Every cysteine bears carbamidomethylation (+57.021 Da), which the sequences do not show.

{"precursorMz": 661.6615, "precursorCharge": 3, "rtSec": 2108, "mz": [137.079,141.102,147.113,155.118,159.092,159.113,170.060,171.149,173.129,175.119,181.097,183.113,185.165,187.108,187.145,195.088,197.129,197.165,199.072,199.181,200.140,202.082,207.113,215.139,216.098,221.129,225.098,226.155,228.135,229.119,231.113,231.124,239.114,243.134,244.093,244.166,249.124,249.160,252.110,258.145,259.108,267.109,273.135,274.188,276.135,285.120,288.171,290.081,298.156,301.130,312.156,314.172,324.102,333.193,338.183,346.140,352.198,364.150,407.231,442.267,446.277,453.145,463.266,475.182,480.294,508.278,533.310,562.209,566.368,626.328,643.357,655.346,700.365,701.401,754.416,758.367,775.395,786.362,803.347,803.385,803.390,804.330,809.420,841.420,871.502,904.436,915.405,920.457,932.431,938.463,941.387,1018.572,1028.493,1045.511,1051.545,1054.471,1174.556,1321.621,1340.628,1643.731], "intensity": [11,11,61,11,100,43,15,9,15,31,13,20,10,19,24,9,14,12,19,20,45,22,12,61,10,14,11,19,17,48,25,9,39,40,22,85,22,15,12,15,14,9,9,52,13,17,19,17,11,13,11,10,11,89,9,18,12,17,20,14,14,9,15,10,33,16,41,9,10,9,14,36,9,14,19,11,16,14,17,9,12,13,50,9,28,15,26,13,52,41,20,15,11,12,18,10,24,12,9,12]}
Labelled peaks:
147.113	y1
333.193	y2
446.277	y3
533.310	y4
809.420	y6
938.463	y7
1051.545	y8
1340.628	y10
480.294	b4
643.357	b5
803.385	b6
932.431	b7
1045.511	b8
1174.556	b9
1321.621	b10
920.457	y7-H2O
463.266	b4-NH3
626.328	b5-NH3
786.362	b6-NH3
915.405	b7-NH3
1028.493	b8-NH3
775.395	a6
904.436	a7
346.140	int. FES-H2O
352.198	int. ITH
364.150	int. FES
453.145	int. YCE
562.209	int. THYC
159.092	imm W
Ranked matches:
  KITHYCELEFESLWK, 99%
PTMs: only the fixed ones
Elemental formula: C92H135N21O26S
Monoisotopic mass: 1981.9608 Da
Matched intensity: 36%
Measured neutral mass: 1981.963 Da
Order not fixed by the main ion series: K1-H4

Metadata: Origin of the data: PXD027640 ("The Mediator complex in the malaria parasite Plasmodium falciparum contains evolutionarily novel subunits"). The sample under study is from Plasmodium falciparum 3D7. Sample conditions: strain: 3D7; genotype: PfMed31 HA-tagged; treatment: bait: PfMed31-HA. The peptides come from proteins digested with trypsin. For these measurements the instrument was Q Exactive.